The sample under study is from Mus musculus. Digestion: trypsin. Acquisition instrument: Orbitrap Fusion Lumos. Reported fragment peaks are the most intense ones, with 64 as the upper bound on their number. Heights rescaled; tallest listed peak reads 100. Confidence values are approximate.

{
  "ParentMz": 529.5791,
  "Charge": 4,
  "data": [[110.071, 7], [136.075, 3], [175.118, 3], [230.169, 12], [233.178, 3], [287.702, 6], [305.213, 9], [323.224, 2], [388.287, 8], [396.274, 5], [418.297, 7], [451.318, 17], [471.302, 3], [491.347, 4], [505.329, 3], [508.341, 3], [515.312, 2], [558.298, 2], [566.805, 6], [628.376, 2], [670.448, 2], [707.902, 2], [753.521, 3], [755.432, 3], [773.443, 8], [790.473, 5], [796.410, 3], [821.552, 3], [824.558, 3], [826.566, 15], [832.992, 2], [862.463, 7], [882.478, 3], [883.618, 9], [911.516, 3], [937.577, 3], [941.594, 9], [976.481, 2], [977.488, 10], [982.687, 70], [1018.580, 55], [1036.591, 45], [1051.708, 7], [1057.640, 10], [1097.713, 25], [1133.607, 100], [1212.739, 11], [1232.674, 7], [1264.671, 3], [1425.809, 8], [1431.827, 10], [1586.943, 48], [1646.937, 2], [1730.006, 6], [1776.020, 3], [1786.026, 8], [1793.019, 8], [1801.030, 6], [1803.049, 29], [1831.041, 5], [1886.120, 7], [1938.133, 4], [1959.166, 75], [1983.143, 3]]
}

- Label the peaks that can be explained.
  451.318 y1+ +K[TMTpro], 883.618 y2+ +K[TMTpro], 982.687 y3+ +V, 1097.713 y4+ +N[Deamidated], 1212.739 y5+ +D, 418.297 b1+ +[TMTpro]-L, 287.702 b2++ +R, 790.473 b4+ +SE, 1018.580 b6+ +ID, 1133.607 b7+ +N[Deamidated], 1232.674 b8+ +V, 832.992 b9++ +K[TMTpro], 773.443 b4-NH3+, 558.298 b7-H2O++, 305.213 cleaved tag

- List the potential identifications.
  [TMTpro]-LRSEIDN[Deamidated]VK[TMTpro]K[TMTpro]
Chance of being right: 99%

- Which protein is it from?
  Keratin, type II cytoskeletal 5 (Krt5, Q922U2), residues 390 to 399; the same sequence is also encoded elsewhere (other genes: 1).